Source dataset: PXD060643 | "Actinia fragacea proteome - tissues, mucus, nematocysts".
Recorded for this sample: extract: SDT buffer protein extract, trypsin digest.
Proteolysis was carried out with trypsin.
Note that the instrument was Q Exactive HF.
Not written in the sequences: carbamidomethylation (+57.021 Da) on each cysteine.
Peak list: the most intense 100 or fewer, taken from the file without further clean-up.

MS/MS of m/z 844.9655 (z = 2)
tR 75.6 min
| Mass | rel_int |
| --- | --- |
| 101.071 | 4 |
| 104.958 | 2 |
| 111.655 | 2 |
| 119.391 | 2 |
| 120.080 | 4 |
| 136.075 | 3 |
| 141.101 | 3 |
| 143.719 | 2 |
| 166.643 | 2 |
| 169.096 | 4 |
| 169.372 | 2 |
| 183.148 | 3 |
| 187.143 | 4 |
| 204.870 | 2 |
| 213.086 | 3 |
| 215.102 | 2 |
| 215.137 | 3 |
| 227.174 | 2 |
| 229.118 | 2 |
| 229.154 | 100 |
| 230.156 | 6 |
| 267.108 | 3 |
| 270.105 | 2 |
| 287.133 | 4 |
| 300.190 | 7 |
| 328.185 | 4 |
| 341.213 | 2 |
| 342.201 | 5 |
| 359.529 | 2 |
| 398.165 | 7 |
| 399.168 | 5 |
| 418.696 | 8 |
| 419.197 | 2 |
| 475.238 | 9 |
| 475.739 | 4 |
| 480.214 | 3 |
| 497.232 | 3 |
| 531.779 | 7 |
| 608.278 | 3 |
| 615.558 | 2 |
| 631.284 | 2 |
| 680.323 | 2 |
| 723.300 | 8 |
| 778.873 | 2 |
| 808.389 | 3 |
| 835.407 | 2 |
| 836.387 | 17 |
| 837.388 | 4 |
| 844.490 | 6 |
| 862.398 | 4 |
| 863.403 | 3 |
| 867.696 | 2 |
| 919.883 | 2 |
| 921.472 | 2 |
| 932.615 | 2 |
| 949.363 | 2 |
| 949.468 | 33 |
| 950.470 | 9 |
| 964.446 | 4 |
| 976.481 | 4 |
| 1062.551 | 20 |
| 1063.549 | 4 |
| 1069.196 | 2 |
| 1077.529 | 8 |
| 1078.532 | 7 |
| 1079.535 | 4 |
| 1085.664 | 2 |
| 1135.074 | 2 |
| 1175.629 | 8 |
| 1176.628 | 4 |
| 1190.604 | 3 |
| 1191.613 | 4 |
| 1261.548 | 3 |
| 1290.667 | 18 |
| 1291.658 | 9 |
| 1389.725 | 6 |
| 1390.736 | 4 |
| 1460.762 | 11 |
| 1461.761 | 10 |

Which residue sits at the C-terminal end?
L/I, that is, leucine or isoleucine.

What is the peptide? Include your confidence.
* HENVQDLLLLDVAPL (99%)

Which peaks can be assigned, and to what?
229.154 -> y2 +PL | 300.190 -> y3 +A | 267.108 -> b2 +HE | 480.214 -> b4 +NV | 608.278 -> b5 +Q | 723.300 -> b6 +D | 836.387 -> b7 +L | 418.696 -> b7++ | 949.468 -> b8 +L | 475.238 -> b8++ | 1062.551 -> b9 +L | 531.779 -> b9++ | 1175.629 -> b10 +L | 1290.667 -> b11 +D | 1389.725 -> b12 +V | 1460.762 -> b13 +A | 808.389 -> a7 | 921.472 -> a8 | 141.101 -> internal AP-CO | 169.096 -> internal AP | 215.102 -> internal DV | 227.174 -> internal LL | 229.118 -> internal DL | 328.185 -> internal LDV | 342.201 -> internal DLL | 101.071 -> imm Q | 230.156 -> y2 isotope | 419.197 -> b7++ isotope | 475.739 -> b8++ isotope | 837.388 -> b7 isotope | 950.470 -> b8 isotope | 1063.549 -> b9 isotope | 1176.628 -> b10 isotope | 1390.736 -> b12 isotope | 1461.761 -> b13 isotope

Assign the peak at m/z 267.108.
Peak m/z 267.108 -> b2: the first 2 residues (HE), charge 1+.